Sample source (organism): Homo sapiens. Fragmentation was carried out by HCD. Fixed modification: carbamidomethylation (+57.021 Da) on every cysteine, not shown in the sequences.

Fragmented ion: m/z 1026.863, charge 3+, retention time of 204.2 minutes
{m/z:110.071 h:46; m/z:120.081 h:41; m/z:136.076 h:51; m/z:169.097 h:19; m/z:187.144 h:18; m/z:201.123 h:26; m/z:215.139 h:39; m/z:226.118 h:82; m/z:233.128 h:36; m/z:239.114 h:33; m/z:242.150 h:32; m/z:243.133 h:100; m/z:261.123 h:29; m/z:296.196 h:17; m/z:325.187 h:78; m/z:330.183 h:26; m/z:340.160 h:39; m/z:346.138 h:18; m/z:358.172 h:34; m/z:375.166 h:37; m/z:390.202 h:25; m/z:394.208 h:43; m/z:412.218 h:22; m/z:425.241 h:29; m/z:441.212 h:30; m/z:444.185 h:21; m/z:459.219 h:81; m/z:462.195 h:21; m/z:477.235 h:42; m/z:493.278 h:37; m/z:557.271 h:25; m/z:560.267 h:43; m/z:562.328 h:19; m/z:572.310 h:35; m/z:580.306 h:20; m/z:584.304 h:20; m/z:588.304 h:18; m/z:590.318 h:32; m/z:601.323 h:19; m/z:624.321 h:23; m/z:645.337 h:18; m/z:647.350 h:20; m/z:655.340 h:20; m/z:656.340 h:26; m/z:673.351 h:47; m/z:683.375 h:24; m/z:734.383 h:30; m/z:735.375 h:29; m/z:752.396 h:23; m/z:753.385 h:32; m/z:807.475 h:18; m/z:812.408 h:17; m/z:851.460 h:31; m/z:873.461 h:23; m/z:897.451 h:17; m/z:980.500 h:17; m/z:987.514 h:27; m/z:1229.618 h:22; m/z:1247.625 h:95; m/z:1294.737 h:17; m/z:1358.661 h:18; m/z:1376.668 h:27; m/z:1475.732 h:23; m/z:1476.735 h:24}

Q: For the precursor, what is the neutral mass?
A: 3077.567 Da, i.e. (m/z − 1.00728) × 3.

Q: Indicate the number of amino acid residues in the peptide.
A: The peptide is 28 residues long.

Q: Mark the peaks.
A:
b2 243.133
y11 1247.625
internal PQ 226.118
y4 459.219
internal PQV 325.187
Y immonium 136.076
y6 673.351
H immonium 110.071
y5 560.267
internal PAPQ 394.208
b4 477.235
F immonium 120.081
a2 215.139
y3-18 340.160
internal PAPQV 493.278
internal PYN 375.166
internal YP-28 233.128
b5-18 572.310
y3 358.172
internal TH 239.114
b6 753.385
b5 590.318
y4-18 441.212
internal VVEP 425.241
b6-18 735.375
internal YP 261.123
y9 987.514
y12 1376.668
internal SI 201.123
b3 390.202
y13 isotope 1476.735
y13 1475.732
y11^2 624.321
y8 873.461
internal PQVS 412.218
y11-18 1229.618
internal PYNS 462.195
internal PQVSTA 584.304
internal PAPQVS 580.306
y6-18 655.340
internal PA 169.097
y12-18 1358.661

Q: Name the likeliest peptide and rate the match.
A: {"LEFSIYPAPQVSTAVVEPYNSILTTHTT": "99%"}